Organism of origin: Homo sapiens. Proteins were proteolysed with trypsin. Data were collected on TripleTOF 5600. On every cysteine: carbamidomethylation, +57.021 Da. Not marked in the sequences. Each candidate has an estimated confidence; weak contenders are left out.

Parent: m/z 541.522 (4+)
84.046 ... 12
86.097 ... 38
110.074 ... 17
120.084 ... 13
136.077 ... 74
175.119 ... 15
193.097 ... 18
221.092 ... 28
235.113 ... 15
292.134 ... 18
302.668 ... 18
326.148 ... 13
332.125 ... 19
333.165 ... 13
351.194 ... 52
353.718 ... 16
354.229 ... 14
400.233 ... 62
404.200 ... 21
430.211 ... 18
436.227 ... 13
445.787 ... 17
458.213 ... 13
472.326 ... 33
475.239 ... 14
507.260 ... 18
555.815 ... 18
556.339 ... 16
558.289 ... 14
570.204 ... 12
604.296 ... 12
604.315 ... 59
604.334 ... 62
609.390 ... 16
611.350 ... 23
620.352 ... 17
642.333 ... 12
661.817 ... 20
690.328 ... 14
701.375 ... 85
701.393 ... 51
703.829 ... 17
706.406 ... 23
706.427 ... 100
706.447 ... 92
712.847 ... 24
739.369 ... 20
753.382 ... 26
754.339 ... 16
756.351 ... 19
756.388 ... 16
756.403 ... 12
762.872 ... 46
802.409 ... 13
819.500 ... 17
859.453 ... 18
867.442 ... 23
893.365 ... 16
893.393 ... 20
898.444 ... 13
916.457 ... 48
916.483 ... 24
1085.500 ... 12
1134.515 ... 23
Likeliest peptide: FGQAATMEGIGAIGGTPPAFNR
Est. probability: 0.99
PTMs: none
Calculated monoisotopic mass: 2162.0579 Da
Matched intensity: 31%
Cleavages seen: 12 of 21
Protein match: Non-POU domain-containing octamer-binding protein (NONO, Q15233)
Residues: 435-456
Peak annotations:
84.046 ... 12 (imm(E-H2O))
86.097 ... 38 (imm(L/I))
110.074 ... 17 (none)
120.084 ... 13 (imm(F))
136.077 ... 74 (none)
175.119 ... 15 (y1)
193.097 ... 18 (none)
221.092 ... 28 (none)
235.113 ... 15 (none)
292.134 ... 18 (none)
302.668 ... 18 (y5++)
326.148 ... 13 (none)
332.125 ... 19 (none)
333.165 ... 13 (none)
351.194 ... 52 (y6++)
353.718 ... 16 (none)
354.229 ... 14 (none)
400.233 ... 62 (none)
404.200 ... 21 (b4)
430.211 ... 18 (internal PAFN)
436.227 ... 13 (y3)
445.787 ... 17 (none)
458.213 ... 13 (none)
472.326 ... 33 (none)
475.239 ... 14 (b5)
507.260 ... 18 (y4)
555.815 ... 18 (none)
556.339 ... 16 (none)
558.289 ... 14 (none)
570.204 ... 12 (none)
604.296 ... 12 (none)
604.315 ... 59 (y5)
604.334 ... 62 (none)
609.390 ... 16 (none)
611.350 ... 23 (none)
620.352 ... 17 (none)
642.333 ... 12 (none)
661.817 ... 20 (none)
690.328 ... 14 (none)
701.375 ... 85 (y6)
701.393 ... 51 (none)
703.829 ... 17 (none)
706.406 ... 23 (none)
706.427 ... 100 (none)
706.447 ... 92 (none)
712.847 ... 24 (none)
739.369 ... 20 (none)
753.382 ... 26 (none)
754.339 ... 16 (none)
756.351 ... 19 (none)
756.388 ... 16 (none)
756.403 ... 12 (none)
762.872 ... 46 (none)
802.409 ... 13 (y7)
819.500 ... 17 (none)
859.453 ... 18 (y8)
867.442 ... 23 (none)
893.365 ... 16 (none)
893.393 ... 20 (b9)
898.444 ... 13 (y9-H2O)
916.457 ... 48 (y9)
916.483 ... 24 (none)
1085.500 ... 12 (none)
1134.515 ... 23 (b12)